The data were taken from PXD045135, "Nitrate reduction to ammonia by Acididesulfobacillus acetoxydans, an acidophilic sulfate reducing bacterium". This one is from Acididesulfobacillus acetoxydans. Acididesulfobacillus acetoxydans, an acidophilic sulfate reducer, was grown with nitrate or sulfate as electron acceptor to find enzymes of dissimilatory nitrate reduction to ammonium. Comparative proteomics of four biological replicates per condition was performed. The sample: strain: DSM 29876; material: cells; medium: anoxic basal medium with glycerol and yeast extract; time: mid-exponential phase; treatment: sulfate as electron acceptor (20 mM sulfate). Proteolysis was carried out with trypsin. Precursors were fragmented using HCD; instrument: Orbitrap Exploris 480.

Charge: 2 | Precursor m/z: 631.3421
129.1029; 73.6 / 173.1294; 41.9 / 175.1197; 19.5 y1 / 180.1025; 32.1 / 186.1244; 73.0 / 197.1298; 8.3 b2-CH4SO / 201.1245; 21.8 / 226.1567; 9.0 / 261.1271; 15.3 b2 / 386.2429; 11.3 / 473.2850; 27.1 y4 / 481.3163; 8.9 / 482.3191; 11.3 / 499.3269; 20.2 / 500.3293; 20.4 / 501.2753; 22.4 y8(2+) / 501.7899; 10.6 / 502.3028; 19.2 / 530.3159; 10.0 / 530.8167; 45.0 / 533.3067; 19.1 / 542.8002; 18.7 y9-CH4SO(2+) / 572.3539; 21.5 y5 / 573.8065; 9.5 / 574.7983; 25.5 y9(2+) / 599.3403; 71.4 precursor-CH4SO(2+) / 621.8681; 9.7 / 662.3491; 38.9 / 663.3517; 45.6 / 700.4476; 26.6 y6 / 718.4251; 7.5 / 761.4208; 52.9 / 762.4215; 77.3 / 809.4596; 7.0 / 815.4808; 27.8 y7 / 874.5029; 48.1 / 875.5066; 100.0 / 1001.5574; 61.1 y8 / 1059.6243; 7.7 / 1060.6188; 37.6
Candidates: {"LM(ox)WDKVGIQR": "99%"}
PTMs: oxidation on M2; Elemental formula: C56H92N16O15S; Error: +3.8 ppm; Bond coverage: 7 of 9; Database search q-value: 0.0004; Protein match: L-aspartate oxidase (DEACI_0555, A0A8S0WVX0); Residues: 458-467; Measured neutral mass: 1260.670 Da; Residues the ladder does not order: G7-Q9
Likely co-fragmented peptide: SLGKLVETTVGR [z=2] - b2 201.1245, b4 386.2429, b5 499.3269, y5 533.3067, y6 662.3491, y7 761.4208, y8 874.5029, y10 1059.6243